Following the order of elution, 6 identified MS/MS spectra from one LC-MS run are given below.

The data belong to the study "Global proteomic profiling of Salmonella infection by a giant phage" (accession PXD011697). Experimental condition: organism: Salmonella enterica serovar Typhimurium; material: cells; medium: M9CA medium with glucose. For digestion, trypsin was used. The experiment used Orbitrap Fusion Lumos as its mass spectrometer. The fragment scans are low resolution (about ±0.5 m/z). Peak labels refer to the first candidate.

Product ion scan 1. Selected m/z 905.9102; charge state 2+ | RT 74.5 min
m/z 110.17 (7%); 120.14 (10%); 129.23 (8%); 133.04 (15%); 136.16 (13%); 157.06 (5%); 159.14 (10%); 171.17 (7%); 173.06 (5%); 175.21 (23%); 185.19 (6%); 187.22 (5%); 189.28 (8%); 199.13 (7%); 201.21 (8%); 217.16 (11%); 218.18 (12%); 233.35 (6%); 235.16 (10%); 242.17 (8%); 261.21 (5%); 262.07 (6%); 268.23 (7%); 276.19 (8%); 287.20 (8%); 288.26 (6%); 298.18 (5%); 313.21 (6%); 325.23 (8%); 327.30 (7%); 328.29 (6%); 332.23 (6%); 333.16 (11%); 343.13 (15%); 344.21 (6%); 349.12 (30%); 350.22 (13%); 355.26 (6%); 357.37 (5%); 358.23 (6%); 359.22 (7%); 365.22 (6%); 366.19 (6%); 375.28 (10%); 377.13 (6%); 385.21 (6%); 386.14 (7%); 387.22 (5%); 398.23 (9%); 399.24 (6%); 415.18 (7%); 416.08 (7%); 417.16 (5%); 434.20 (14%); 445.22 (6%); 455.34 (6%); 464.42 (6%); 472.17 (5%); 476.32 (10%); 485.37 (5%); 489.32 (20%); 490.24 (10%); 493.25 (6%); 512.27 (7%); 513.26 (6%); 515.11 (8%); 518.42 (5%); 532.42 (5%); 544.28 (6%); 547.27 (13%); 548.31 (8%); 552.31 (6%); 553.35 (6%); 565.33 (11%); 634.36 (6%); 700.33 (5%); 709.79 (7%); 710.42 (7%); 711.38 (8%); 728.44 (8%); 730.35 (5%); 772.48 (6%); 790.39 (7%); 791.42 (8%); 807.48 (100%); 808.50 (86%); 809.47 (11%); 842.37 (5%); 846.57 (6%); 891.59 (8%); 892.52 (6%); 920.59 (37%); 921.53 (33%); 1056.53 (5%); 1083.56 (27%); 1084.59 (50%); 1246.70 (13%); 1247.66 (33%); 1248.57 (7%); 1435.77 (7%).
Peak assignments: 175.21 [y1 +R], 288.26 [y2 +L], 375.28 [y3 +S], 476.32 [y4 +T], 710.42 [y6 +YA], 807.48 [y7 +P], 920.59 [y8 +L], 1246.70 [y10 +YY], 217.16 [b2 +TD], 377.13 [b3 +C(+57.02)], 434.20 [b4 +G], 565.33 [b5 +M], 728.44 [b6 +Y], 357.37 [y3-H2O], 358.23 [y3-NH3], 790.39 [y7-NH3], 199.13 [b2-H2O], 359.22 [b3-H2O], 416.08 [b4-H2O], 547.27 [b5-H2O], 189.28 [a2], 349.12 [a3], 700.33 [a6], 1083.56 [y9 or b9-H2O], 136.16 [imm(Y)]
Hits:
  TDC(+57.02)GMYYLPYATSLR 0.99
Cleavages seen: 12 of 14

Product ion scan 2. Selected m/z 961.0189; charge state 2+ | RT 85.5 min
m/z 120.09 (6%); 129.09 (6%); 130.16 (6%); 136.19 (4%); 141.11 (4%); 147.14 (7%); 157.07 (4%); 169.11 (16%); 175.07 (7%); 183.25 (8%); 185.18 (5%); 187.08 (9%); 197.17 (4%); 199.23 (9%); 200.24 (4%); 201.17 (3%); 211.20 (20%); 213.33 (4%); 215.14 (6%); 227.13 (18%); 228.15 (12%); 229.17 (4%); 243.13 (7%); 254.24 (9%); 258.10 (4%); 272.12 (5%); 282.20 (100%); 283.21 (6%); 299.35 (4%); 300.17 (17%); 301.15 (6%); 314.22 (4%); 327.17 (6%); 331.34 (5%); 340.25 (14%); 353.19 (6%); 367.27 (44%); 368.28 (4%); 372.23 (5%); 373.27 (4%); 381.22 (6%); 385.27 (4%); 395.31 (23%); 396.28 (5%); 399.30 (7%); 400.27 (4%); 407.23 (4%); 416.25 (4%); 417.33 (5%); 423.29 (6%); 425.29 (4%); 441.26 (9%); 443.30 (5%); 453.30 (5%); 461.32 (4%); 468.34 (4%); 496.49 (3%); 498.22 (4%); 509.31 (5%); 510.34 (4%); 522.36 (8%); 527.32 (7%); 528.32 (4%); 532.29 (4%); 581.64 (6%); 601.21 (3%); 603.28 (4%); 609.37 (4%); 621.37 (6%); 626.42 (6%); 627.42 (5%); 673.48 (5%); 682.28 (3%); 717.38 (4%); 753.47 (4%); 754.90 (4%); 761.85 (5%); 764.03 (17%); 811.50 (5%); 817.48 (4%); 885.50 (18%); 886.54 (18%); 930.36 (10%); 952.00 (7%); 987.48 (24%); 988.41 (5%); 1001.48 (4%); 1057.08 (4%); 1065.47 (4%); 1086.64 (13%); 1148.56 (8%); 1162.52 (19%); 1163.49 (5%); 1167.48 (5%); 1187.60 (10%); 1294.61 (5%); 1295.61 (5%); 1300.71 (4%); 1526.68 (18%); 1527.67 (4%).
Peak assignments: 175.07 [y1 +R], 417.33 [y3 +QN], 717.38 [y5 +NW], 930.36 [y8 +GGV], 987.48 [y9 +G], 1086.64 [y10 +V], 1187.60 [y11 +T], 1526.68 [y14 +PEL], 764.03 [y14²⁺], 211.20 [b2 +LP], 282.20 [b3 +A], 395.31 [b4 +I], 621.37 [b6 +PE], 157.07 [y1-H2O], 272.12 [y2-NH3], 399.30 [y3-H2O], 817.48 [b8-H2O], 183.25 [a2], 254.24 [a3], 367.27 [a4], 952.00 [prec-H2O²⁺], 396.28 [b4 iso1], 988.41 [y9 iso1], 1527.67 [y14 iso1]
Hits:
  LPAIPELTVGGGVNWQNR 0.99
Cleavages seen: 11 of 17

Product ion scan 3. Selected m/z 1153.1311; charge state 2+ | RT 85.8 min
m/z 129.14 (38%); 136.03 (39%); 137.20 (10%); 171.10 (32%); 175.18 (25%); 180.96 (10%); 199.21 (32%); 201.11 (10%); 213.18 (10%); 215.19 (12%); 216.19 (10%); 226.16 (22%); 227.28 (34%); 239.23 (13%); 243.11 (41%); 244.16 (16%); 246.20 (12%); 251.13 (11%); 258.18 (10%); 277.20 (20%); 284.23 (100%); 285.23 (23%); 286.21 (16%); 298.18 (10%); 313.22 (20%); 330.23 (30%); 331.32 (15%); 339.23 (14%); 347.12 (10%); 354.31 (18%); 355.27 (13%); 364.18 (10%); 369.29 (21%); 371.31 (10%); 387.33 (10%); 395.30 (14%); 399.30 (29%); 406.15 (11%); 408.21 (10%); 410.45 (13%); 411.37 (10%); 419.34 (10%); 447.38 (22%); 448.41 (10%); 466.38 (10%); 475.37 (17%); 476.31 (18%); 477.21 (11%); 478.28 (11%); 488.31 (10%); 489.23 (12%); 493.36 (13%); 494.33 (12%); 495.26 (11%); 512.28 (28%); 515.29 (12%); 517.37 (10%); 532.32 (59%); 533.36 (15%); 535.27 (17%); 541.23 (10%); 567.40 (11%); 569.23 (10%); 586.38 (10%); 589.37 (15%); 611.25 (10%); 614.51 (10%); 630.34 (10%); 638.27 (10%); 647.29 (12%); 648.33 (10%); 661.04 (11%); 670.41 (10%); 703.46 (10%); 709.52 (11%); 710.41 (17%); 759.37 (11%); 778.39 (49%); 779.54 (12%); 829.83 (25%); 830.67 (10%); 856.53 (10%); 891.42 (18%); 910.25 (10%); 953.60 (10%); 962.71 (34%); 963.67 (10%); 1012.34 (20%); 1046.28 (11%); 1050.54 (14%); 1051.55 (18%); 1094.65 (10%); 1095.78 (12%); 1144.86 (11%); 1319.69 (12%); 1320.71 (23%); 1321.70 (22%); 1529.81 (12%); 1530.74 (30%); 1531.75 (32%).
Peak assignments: 175.18 [y1 +R], 395.30 [y3 +YG], 567.40 [y5 +AT], 638.27 [y6 +A], 709.52 [y7 +A], 1319.69 [y13], 1529.81 [y15 +PL], 171.10 [b2 +AV], 284.23 [b3 +I], 447.38 [b4 +Y], 215.19 [y2-NH3], 478.28 [y4-H2O], 630.34 [b6-H2O], 759.37 [b7-NH3], 856.53 [b8-NH3], 419.34 [a4], 136.03 [imm(Y)]
Hits:
  AVIYSNKPLPELASIAAATYGR 0.99
Cleavages seen: 10 of 21

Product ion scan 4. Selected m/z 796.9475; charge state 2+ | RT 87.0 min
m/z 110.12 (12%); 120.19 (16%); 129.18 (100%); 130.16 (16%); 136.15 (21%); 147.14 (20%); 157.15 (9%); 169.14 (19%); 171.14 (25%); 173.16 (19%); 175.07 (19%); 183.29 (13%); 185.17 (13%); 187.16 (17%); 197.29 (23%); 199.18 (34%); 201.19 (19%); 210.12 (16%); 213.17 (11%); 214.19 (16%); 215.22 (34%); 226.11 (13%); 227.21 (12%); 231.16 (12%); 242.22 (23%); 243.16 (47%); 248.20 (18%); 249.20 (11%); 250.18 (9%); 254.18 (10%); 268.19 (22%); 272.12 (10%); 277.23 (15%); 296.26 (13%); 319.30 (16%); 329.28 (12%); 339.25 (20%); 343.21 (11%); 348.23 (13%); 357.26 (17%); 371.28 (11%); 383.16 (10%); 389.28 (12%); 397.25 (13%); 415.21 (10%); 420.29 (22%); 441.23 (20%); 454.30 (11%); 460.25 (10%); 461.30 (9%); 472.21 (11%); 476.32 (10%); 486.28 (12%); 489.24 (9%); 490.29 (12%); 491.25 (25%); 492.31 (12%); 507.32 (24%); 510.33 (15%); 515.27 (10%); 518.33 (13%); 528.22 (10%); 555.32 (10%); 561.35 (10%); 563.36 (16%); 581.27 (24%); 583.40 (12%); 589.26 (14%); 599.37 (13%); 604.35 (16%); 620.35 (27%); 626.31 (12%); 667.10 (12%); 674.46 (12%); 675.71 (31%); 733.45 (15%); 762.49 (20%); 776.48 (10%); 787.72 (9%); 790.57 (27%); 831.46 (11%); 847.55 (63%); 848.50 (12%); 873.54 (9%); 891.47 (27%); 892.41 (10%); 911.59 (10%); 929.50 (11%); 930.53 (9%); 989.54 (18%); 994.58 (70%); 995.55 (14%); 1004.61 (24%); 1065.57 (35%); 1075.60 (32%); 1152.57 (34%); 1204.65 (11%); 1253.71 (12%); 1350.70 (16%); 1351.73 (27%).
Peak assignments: 147.14 [y1 +K], 248.20 [y2 +T], 319.30 [y3 +A], 420.29 [y4 +T], 491.25 [y5 +A], 604.35 [y6 +L], 762.49 [y8 +SA], 891.47 [y9 +E], 1004.61 [y10 +L], 1075.60 [y11 +A], 1204.65 [y12 +E], 1351.73 [y13 +F], 242.22 [b2 +KI], 389.28 [b3 +F], 518.33 [b4 +E], 589.26 [b5 +A], 831.46 [b7 +LE], 989.54 [b9 +SA], 129.18 [y1-H2O], 231.16 [y2-NH3], 371.28 [b3-H2O], 214.19 [a2], 490.29 [a4], 561.35 [a5], 674.46 [a6], 120.19 [imm(F)], 892.41 [y9 iso1]
Hits:
  KIFEALESALATATK 0.99
Cleavages seen: 12 of 14

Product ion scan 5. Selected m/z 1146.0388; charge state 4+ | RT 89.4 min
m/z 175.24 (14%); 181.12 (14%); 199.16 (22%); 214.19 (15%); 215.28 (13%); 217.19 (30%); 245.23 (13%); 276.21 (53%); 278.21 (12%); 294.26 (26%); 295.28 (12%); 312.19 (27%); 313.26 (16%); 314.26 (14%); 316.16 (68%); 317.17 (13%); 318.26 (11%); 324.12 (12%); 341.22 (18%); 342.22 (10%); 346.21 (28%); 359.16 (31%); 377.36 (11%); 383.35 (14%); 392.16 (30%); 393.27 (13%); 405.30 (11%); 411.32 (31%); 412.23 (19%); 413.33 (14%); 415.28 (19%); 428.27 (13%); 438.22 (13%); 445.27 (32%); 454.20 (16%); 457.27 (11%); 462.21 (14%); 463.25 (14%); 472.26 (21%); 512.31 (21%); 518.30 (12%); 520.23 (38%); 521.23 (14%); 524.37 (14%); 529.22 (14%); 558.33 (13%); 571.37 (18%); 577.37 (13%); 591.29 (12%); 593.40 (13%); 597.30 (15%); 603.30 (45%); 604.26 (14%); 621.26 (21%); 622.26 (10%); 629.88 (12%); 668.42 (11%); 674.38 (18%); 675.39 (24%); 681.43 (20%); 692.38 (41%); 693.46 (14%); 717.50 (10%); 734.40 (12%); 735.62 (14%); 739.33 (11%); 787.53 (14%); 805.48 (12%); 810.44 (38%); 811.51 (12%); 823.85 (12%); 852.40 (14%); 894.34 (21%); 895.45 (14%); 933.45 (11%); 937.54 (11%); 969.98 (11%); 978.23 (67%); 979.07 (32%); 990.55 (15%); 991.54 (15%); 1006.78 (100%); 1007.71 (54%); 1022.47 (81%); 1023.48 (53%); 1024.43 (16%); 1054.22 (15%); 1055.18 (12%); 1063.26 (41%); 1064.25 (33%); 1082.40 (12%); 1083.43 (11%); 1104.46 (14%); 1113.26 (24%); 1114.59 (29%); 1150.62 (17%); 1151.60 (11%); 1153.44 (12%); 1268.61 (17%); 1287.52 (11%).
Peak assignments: 175.24 [y1 +R], 276.21 [y2 +T], 405.30 [y3 +E], 518.30 [y4 +L], 681.43 [y5 +Y], 810.44 [y6 +E], 1022.47 [y8 +PD], 1150.62 [y9 +Q], 1287.52 [y10 +H], 978.23 [y17²⁺], 1006.78 [y18²⁺ +G], 1063.26 [y19²⁺ +L], 217.19 [b2 +TD], 316.16 [b3 +V], 415.28 [b4 +V], 529.22 [b5 +N], 692.38 [b6 +Y], 852.40 [b7 +C(+57.02)], 1082.40 [b9 +TE], 1153.44 [b10 +A], 674.38 [b6-H2O], 693.46 [b6 iso1], 811.51 [y6 iso1], 1023.48 [y8 iso1], 1151.60 [y9 iso1]
Hits:
  TDVVNYC(+57.02)TEAPFM(+15.99)QTLC(+57.02)PTLVLGPGSINQAHQPDEYLETR 0.99
Cleavages seen: 20 of 39

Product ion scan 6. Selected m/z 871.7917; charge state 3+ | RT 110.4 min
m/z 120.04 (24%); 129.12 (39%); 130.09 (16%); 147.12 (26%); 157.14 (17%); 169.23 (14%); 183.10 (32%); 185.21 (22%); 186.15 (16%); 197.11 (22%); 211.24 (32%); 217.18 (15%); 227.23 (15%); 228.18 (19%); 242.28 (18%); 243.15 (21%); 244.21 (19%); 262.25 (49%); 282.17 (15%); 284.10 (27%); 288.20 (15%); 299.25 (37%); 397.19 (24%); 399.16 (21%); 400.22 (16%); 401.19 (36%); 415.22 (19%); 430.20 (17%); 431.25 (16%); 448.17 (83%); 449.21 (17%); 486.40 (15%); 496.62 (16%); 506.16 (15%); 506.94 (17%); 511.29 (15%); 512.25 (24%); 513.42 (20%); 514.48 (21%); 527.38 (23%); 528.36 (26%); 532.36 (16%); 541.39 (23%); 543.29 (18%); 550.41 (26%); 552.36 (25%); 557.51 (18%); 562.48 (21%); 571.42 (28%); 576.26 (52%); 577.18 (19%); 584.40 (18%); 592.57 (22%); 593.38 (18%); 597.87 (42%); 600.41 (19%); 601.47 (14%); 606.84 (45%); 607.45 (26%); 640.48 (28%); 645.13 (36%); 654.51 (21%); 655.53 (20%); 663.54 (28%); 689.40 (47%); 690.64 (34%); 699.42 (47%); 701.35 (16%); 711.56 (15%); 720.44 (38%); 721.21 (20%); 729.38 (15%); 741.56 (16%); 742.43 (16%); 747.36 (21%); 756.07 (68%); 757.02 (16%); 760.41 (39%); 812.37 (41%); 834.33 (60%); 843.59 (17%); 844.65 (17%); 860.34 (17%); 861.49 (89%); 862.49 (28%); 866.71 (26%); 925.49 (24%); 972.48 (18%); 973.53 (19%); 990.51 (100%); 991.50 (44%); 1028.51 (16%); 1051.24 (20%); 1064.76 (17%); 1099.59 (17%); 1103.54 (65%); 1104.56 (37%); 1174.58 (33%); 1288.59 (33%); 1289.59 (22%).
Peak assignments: 147.12 [y1 +K], 262.25 [y2 +D], 448.17 [y4 +GE], 576.26 [y5 +K], 689.40 [y6 +L], 760.41 [y7 +A], 861.49 [y8 +T], 990.51 [y9 +E], 1103.54 [y10 +L], 552.36 [y10²⁺], 1174.58 [y11 +A], 1288.59 [y12 +N], 645.13 [y12²⁺], 834.33 [y24³⁺], 211.24 [b2 +LP], 282.17 [b3 +A], 397.19 [b4 +D], 512.25 [b5 +D], 925.49 [b9], 571.42 [b11²⁺ +ES], 606.84 [b12²⁺ +A], 663.54 [b13²⁺ +L], 720.44 [b14²⁺ +N], 756.07 [b15²⁺ +A], 129.12 [y1-H2O], 742.43 [y7-H2O], 972.48 [y9-H2O], 597.87 [b12-H2O²⁺], 654.51 [b13-H2O²⁺], 183.10 [a2], 430.20 [y4-H2O or y12³⁺], 812.37 [b8 or b16²⁺], 449.21 [y4 iso1], 577.18 [y5 iso1], 862.49 [y8 iso1], 991.50 [y9 iso1], 1104.56 [y10 iso1], 1289.59 [y12 iso1]
Hits:
  LPADDKTAIESALNALETALKGEDK 0.99
Cleavages seen: 19 of 24